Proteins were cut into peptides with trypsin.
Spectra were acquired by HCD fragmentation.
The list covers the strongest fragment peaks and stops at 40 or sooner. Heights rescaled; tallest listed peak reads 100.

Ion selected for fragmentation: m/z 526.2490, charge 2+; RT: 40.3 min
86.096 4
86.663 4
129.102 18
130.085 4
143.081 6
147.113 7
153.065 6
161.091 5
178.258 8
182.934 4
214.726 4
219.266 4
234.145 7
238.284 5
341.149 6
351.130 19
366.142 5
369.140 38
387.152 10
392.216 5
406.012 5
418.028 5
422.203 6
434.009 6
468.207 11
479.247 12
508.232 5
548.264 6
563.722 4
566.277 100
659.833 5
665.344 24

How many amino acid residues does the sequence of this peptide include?
Number of residues: 11.

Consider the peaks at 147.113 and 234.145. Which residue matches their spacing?
The gap comes to 87.032. The residue that fits is serine (S), residue mass 87.032.

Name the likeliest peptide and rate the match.
[-17.0265]-QSSTVSSTGSK
Confidence: 0.99
Lower-ranked matches: none

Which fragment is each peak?
129.10 y1-H2O | 130.09 y1-NH3 | 147.11 y1 | 234.15 y2 | 369.14 b4-H2O | 387.15 b4 | 392.22 y4 | 468.21 b5-H2O | 479.25 y5 | 548.26 y6-H2O | 566.28 y6 | 665.34 y7

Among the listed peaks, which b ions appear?
b4.

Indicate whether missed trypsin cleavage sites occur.
Count: 0.

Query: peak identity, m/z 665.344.
You are looking at y7 at m/z 665.344, which corresponds to the last 7 residues (VSSTGSK), charge 1+.

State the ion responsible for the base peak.
m/z 566.277 corresponds to y6, i.e. the last 6 residues (SSTGSK), charge 1+.